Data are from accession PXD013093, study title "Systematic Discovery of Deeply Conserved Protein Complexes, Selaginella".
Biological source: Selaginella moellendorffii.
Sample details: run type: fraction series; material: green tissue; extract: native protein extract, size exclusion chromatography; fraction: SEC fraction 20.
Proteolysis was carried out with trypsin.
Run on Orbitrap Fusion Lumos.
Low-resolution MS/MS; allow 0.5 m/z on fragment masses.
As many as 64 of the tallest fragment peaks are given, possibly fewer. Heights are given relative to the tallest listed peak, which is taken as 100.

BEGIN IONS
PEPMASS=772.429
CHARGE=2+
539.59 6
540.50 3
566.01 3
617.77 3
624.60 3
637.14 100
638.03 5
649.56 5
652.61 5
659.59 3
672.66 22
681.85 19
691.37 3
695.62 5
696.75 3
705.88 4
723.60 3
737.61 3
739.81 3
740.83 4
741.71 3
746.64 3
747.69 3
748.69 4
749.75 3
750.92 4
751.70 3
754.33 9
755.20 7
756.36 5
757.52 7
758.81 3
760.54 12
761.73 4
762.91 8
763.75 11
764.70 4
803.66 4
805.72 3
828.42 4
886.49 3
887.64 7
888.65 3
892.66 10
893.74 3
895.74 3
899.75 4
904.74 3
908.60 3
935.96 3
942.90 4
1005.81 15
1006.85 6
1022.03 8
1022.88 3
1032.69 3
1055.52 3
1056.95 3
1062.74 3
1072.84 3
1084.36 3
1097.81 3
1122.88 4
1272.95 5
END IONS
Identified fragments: 649.56 (y5), 892.66 (y7), 1005.81 (y8), 1272.95 (y11), 637.14 (y11++), 672.66 (y12++), 539.59 (b6), 652.61 (b7), 895.74 (b9), 746.64 (y6-H2O), 763.75 (p-H2O++), 540.50 (b6 isotope), 893.74 (y7 isotope), 1006.85 (y8 isotope)
Ranking:
* SLAPGIIQDPTIYR	probable
Modified residues: none | Intensity explained: 48% | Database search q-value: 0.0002 | Precursor neutral mass: 1542.843 Da